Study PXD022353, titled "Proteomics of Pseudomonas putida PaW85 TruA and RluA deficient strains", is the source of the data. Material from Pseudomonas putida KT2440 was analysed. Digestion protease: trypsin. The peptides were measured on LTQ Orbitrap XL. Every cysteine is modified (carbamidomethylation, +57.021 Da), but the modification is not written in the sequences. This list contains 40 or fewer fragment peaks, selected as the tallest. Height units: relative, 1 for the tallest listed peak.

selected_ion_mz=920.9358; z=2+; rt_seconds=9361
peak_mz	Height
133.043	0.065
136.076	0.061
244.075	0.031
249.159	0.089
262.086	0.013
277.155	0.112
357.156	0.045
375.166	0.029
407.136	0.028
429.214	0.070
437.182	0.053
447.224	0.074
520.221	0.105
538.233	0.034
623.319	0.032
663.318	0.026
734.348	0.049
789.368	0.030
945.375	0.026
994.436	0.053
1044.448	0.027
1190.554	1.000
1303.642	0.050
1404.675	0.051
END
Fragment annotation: Imm-C(cam) (133.04), Imm-Y (136.08), int. CT-18 (244.08), a(2) (249.16), int. CT (262.09), b(2) (277.16), b(3) (437.18), b(4)-18 (520.22), b(4) (538.23), y(5) (663.32), y(6) (734.35), y(8) (994.44), y(10) (1190.55), y(11) (1303.64), y(12) (1404.68)
ID: LYCTLPVMEACEQVK, probability 99%
PTMs: only the fixed ones
Chemical formula: C79H129N19O25S3
Calculated monoisotopic mass: 1839.8569 Da
Precursor error: +0.1 ppm
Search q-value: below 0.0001
Taxon: Pseudomonas putida
Precursor neutral mass: 1839.857 Da